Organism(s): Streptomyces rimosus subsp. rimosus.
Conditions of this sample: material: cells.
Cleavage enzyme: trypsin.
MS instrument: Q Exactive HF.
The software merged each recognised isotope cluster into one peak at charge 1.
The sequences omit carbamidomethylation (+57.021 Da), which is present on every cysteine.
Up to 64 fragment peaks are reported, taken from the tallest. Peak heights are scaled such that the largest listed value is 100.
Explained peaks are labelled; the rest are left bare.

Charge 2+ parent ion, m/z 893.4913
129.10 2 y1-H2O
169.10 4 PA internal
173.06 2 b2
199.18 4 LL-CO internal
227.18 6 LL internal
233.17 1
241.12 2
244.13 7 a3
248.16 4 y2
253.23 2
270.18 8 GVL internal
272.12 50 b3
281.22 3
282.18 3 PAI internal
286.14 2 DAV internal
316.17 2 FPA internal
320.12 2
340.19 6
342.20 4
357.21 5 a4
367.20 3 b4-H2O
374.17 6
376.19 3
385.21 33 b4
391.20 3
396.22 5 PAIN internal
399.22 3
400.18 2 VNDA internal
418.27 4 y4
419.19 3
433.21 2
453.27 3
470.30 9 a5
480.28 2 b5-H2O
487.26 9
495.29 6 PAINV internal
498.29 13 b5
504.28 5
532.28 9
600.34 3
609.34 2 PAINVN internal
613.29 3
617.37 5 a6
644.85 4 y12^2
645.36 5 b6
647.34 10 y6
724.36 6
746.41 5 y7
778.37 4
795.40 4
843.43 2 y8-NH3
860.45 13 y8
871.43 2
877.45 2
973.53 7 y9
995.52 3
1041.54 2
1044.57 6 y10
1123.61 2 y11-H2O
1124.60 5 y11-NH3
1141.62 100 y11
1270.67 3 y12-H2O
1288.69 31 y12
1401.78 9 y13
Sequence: DGVLLFPAINVNDAVTK
Assignment confidence: firm
Formula: C81H132N20O25
Calculated monoisotopic mass: 1784.9672 Da
Intensity explained: 80%
Cleavages seen: 12 of 16
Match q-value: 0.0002
From protein: Adenosylhomocysteinase (ahcY, A0ABY3Z5Q4)
Location: 222-238
Taxon: Streptomyces rimosus
Precursor neutral mass: 1784.968 Da